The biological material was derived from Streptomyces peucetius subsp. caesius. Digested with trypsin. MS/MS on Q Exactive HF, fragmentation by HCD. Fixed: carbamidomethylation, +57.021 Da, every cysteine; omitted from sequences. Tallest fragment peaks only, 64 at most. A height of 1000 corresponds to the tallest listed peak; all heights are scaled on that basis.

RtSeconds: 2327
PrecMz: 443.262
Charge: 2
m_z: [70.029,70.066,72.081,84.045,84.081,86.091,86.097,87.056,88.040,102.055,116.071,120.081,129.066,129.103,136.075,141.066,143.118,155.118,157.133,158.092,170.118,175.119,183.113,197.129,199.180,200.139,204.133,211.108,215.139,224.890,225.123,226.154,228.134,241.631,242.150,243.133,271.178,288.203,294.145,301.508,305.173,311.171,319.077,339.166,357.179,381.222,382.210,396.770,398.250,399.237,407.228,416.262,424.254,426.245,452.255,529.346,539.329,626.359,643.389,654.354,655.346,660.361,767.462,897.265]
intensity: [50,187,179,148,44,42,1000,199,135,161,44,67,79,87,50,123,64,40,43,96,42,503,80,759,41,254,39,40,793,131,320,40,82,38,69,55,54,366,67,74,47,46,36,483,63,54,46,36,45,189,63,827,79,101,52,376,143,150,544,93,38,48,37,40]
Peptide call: ELNLQLR
Confidence: 0.50
Also possible: ELNIQLR, probability 0.50
Ions assigned (first sequence): 84.045 -> E-H2O immonium, 86.097 -> L/I immonium, 87.056 -> N immonium, 102.055 -> a1, 158.092 -> y1-NH3, 175.119 -> y1, 200.139 -> internal LN-CO, 215.139 -> a2, 225.123 -> b2-H2O, 228.134 -> internal LN, 242.150 -> internal LQ, 243.133 -> b2, 271.178 -> y2-NH3, 288.203 -> y2, 339.166 -> b3-H2O, 357.179 -> b3, 398.250 -> y3-H2O, 399.237 -> y3-NH3, 416.262 -> y3, 452.255 -> b4-H2O, 529.346 -> y4, 626.359 -> y5-NH3, 643.389 -> y5